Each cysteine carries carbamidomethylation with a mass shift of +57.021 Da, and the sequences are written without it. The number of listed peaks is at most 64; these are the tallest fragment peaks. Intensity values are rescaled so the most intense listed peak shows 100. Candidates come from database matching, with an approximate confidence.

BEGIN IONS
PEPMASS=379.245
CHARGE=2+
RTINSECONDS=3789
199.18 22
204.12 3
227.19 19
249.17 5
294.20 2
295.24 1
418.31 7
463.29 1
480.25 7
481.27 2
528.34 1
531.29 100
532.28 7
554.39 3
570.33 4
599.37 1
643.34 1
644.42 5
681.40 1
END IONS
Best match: LILVDGK, probability 75%; or IIIVDGK, probability 20%
Identified fragments (top candidate): 204.12 is y2 | 418.31 is y4 | 531.29 is y5 | 644.42 is y6 | 227.19 is b2 | 554.39 is b5 | 199.18 is a2 | 532.28 is y5 isotope

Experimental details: Sample conditions: organism: Bdellovibrio bacteriovorus; material: cells; extract: sucrose gradient top fraction (soluble cytosolic proteins); method: LTQ Orbitrap Velos, CID, 120 min stepped gradient. The digestion used trypsin. Dissociation method: CID. Expect fragment mass errors of up to 0.5 m/z.